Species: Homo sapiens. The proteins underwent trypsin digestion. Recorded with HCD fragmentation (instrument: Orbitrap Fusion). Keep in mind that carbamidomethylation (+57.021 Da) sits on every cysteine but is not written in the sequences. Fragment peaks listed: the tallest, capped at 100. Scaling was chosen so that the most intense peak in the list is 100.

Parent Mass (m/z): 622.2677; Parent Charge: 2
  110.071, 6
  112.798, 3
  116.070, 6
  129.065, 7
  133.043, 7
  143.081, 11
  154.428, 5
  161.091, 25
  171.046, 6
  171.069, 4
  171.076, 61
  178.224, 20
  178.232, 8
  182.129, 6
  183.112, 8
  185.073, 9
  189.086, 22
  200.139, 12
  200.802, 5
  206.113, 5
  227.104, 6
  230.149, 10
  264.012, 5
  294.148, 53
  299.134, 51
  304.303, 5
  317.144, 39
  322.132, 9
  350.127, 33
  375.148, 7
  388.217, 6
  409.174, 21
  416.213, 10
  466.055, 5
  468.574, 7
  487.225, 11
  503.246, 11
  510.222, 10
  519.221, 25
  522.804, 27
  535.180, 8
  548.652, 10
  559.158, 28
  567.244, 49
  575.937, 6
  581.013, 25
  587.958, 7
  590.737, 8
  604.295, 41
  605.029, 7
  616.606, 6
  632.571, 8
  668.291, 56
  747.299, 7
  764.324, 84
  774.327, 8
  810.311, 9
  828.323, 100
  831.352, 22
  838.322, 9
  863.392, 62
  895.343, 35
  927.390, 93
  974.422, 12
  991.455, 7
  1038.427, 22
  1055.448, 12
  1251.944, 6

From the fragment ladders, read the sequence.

Precursor (2+) at m/z 622.2677: neutral mass 1242.521 Da.

Take water plus a proton (19.018) as the start and read the y series from the C-terminus:
y2 294.148: +275.130 = a mass that would fit F + Q, or K + M(+15.99)
y3 409.174: +115.026 = D
y4 510.222: +101.048 = T
y5 567.244: +57.022 = G
y6 668.291: +101.047 = T
y7 828.323: +160.032 = C(+57.02)
y8 927.390: +99.067 = V
y9 1055.448: +128.058 = Q
From the last y ion to the whole peptide (MH+): 188.08 = a mass that would fit G + M, or S + T

Take a proton (1.007) as the start and read the b series from the N-terminus:
b2 189.086: +188.079 = a mass that would fit G + M, or S + T
b3 317.144: +128.058 = Q
b4 416.213: +99.069 = V

Putting the steps together: {188.079}QVCTGTD{275.130}. This is not a full sequence.

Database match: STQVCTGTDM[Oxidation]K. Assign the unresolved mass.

ST weighs 188.080, for the gap of 188.079.
M[Oxidation]K weighs 275.130, for the gap of 275.130.
Its calculated mass is 1242.522 Da, and the precursor gives 1242.521.

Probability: 0.99
Explained peaks:
y2 294.148
y3 409.174
y4 510.222
y5 567.244
y6 668.291
y7 828.323
y8 927.390
y9 1055.448
b2 189.086
b3 317.144
b4 416.213
y2-CH4SO 230.149
y5-CH4SO 503.246
y6-CH4SO 604.295
y7-CH4SO 764.324
y7-H2O 810.311
y8-CH4SO 863.392
y9-CH4SO 991.455
y9-NH3 1038.427
y9-H2O 2+ 519.221
b2-H2O 171.076
b3-H2O 299.134
a2 161.091
a4 388.217
internal-TGTD 375.148
Imm-C(cam) 133.043